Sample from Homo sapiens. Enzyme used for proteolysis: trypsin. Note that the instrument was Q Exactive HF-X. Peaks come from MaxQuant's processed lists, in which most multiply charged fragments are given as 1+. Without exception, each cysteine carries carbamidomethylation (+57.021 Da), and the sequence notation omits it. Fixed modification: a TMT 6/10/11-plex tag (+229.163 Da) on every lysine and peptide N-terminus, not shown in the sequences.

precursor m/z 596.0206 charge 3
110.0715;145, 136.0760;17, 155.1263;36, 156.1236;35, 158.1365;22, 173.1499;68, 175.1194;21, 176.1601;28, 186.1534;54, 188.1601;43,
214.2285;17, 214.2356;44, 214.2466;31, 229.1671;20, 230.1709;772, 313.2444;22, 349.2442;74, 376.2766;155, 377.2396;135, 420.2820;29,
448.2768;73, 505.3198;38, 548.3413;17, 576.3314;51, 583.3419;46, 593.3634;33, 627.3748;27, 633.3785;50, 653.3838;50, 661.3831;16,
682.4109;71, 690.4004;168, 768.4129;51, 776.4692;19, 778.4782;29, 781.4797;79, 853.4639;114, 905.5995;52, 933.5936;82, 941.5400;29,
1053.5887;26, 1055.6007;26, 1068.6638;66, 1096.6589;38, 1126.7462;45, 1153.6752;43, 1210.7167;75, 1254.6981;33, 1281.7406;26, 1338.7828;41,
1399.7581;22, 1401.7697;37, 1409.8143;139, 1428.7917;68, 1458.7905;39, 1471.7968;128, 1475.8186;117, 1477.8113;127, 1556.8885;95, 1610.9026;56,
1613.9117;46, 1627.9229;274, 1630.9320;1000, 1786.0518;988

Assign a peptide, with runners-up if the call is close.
{"FAQKYGGAEK": "almost certain"}

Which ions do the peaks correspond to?
376.2766 = y1 +K | 505.3198 = y2 +E | 633.3785 = y4 +GA | 690.4004 = y5 +G | 853.4639 = y6 +Y | 1338.7828 = y8 +QK | 1409.8143 = y9 +A | 377.2396 = b1 +F | 448.2768 = b2 +A | 576.3314 = b3 +Q | 933.5936 = b4 +K | 1096.6589 = b5 +Y | 1153.6752 = b6 +G | 1281.7406 = b8 +GA | 661.3831 = y8-NH3++ | 349.2442 = a1 | 420.2820 = a2 | 548.3413 = a3 | 905.5995 = a4 | 1068.6638 = a5 | 1786.0518 = p | 136.0760 = imm(Y) | 230.1709 = cleaved tag

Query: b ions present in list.
b1, b2, b3, b4, b5, b6 and b8.

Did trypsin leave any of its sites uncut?
The missed-cleavage count is 1, with no cut after K4.